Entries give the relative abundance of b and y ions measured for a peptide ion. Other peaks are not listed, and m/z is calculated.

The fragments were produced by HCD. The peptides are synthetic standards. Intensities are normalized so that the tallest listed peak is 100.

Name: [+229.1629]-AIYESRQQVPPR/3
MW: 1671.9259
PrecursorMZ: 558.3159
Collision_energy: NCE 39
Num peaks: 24
175.119 100 y1
272.172 23 y2
301.207 62 b1
369.224 67 y3
414.291 76 b2
440.759 2 y7²⁺
468.293 18 y4
475.269 19 b6²⁺
484.275 32 y8²⁺
539.298 17 b7²⁺
548.797 2 y9²⁺
577.355 42 b3
596.352 14 y5
603.327 44 b8²⁺
630.328 6 y10²⁺
652.862 5 b9²⁺
686.870 3 y11²⁺
701.388 2 b10²⁺
706.397 43 b4
724.410 17 y6
749.914 3 b11²⁺
793.429 13 b5
949.530 5 b6
1077.589 2 b7

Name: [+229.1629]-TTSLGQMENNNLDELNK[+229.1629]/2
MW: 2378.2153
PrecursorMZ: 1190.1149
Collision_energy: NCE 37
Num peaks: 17
331.218 44 b1
376.276 100 y1
432.266 51 b2
490.319 64 y2
519.298 80 b3
603.403 55 y3
632.382 45 b4
689.403 39 b5
732.445 82 y4
817.462 74 b6
847.472 33 y5
948.502 27 b7
1074.599 21 y7
1077.545 38 b8
1188.642 23 y8
1191.588 16 b9
1302.685 14 y9

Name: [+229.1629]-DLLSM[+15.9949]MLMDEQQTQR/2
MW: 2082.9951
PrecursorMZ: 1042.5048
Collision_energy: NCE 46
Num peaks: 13
175.119 20 y1
303.178 6 y2
345.197 100 b1
404.225 4 y3
458.281 36 b2
532.284 3 y4
571.365 17 b3
658.397 12 b4
660.342 7 y5
789.385 14 y6
805.433 1 b5
904.412 1 y7
1148.536 1 y9

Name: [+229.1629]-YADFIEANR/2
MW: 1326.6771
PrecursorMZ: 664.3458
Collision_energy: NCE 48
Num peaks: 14
175.119 52 y1
289.162 6 y2
360.199 26 y3
393.234 22 b1
464.271 12 b2
489.242 5 y4
579.298 100 b3
602.326 3 y5
726.366 28 b4
749.394 13 y6
839.450 4 b5
864.421 1 y7
935.458 2 y8
968.493 1 b6

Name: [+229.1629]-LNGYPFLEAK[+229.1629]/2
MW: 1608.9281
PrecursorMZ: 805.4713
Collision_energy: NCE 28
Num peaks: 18
343.254 43 b1
376.276 27 y1
447.313 47 y2
457.297 21 b2
467.284 4 y6²⁺
514.319 21 b3
576.355 17 y3
677.382 100 b4
689.440 10 y4
774.435 3 b5
836.508 4 y5
921.503 8 b6
933.561 86 y6
1034.587 8 b7
1153.646 10 y8
1163.630 17 b8
1234.667 8 b9
1267.688 17 y9

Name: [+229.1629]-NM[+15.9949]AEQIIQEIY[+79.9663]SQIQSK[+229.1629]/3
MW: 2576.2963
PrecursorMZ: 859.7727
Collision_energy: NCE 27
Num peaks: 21
376.276 41 y1
460.274 4 y6²⁺
463.308 66 y2
591.366 100 y3
638.331 10 y8²⁺
691.328 11 b4
702.852 10 y9²⁺
704.450 57 y4
766.882 10 y10²⁺
819.387 25 b5
823.424 3 y11²⁺
832.509 15 y5
919.541 43 y6
932.471 61 b6
1045.555 73 b7
1162.571 39 y7
1173.614 36 b8
1275.655 12 y8
1302.656 30 b9
1404.697 4 y9
1415.740 11 b10

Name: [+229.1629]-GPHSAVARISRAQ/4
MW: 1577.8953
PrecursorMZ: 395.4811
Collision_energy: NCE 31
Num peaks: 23
147.076 3 y1
218.114 2 y2
261.155 29 b3²⁺
287.192 78 b1
304.671 13 b4²⁺
335.865 1 b8³⁺
340.190 7 b5²⁺
374.215 1 y3
384.244 48 b2
389.724 4 b6²⁺
399.227 2 y11³⁺
401.238 5 y7²⁺
402.570 1 b10³⁺
425.243 2 b7²⁺
431.578 1 y12³⁺
450.772 16 y8²⁺
461.247 8 y4
478.283 4 b12³⁺
486.291 33 y9²⁺
521.303 16 b3
529.807 100 y10²⁺
574.331 6 y5
598.336 7 y11²⁺

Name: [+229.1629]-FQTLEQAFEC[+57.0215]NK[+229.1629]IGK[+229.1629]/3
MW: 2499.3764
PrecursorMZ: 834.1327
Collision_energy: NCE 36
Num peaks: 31
376.276 33 y1
377.239 67 b1
433.297 100 y2
452.323 22 y4²⁺
505.297 67 b2
509.345 11 y5²⁺
546.381 56 y3
589.360 44 y6²⁺
606.345 56 b3
653.881 22 y7²⁺
719.429 56 b4
762.934 22 y9²⁺
826.963 22 y10²⁺
848.472 78 b5
891.485 33 y11²⁺
903.639 11 y4
948.027 22 y12²⁺
976.530 56 b6
978.008 33 b12²⁺
998.551 33 y13²⁺
1017.682 11 y5
1034.551 22 b13²⁺
1047.567 44 b7
1062.580 22 y14²⁺
1063.061 33 b14²⁺
1177.713 22 y6
1194.636 22 b8
1306.755 22 y7
1323.678 22 b9
1453.824 22 y8
1524.861 11 y9

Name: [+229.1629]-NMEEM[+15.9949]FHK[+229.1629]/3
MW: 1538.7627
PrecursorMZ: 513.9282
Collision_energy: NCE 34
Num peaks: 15
257.171 100 y2²⁺
330.705 26 y3²⁺
344.213 9 b1
376.276 95 y1
404.223 10 y4²⁺
468.744 6 y5²⁺
475.254 18 b2
513.335 78 y2
582.754 4 b7²⁺
598.786 1 y7²⁺
604.296 27 b3
733.339 33 b4
880.374 10 b5
936.481 2 y5
1027.443 5 b6

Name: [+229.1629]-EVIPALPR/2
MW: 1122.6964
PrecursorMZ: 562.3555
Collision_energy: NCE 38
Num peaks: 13
175.119 23 y1
272.172 28 y2
359.213 41 b1
385.256 5 y3
456.293 2 y4
458.281 57 b2
553.346 56 y5
571.365 100 b3
666.430 18 y6
668.418 7 b4
739.455 73 b5
765.498 55 y7
852.539 36 b6

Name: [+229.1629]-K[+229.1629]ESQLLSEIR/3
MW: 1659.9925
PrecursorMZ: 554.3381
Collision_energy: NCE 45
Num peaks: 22
175.119 86 y1
288.203 98 y2
294.218 7 b1²⁺
358.739 20 b2²⁺
402.255 22 b3²⁺
417.246 4 y3
466.284 100 b4²⁺
504.278 13 y4
522.826 58 b5²⁺
579.368 22 b6²⁺
587.428 4 b1
617.362 17 y5
622.884 12 b7²⁺
687.406 4 b8²⁺
716.471 3 b2
730.446 11 y6
803.503 4 b3
858.504 6 y7
931.561 10 b4
945.536 15 y8
1044.645 4 b5
1074.579 10 y9

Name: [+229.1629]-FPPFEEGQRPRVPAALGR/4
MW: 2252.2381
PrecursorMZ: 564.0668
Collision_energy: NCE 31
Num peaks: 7
377.239 50 b1
426.590 75 y12³⁺
469.604 75 y13³⁺
524.282 25 b11³⁺
584.352 25 y6
626.343 100 y17³⁺
847.455 25 b5

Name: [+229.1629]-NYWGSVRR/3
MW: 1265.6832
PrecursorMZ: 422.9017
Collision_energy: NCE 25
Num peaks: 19
166.114 2 y2²⁺
175.119 71 y1
215.648 7 y3²⁺
259.164 10 y4²⁺
287.675 15 y5²⁺
331.220 6 y2
344.213 28 b1
380.714 9 y6²⁺
430.288 6 y3
462.246 9 y7²⁺
507.276 100 b2
517.320 9 y4
546.793 66 b7²⁺
574.342 28 y5
693.356 12 b3
750.377 15 b4
760.421 2 y6
837.409 8 b5
936.478 4 b6

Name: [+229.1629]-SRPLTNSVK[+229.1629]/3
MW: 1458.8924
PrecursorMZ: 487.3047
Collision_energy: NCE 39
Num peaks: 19
237.155 17 b2²⁺
317.202 5 b1
376.276 100 y1
392.748 4 b5²⁺
449.769 14 b6²⁺
473.303 19 b2
475.344 41 y2
493.285 22 b7²⁺
494.305 4 y7²⁺
542.819 15 b8²⁺
562.376 40 y3
572.356 6 y8²⁺
676.419 29 y4
683.440 3 b4
777.467 21 y5
898.531 4 b6
985.563 11 b7
987.604 16 y7
1084.631 8 b8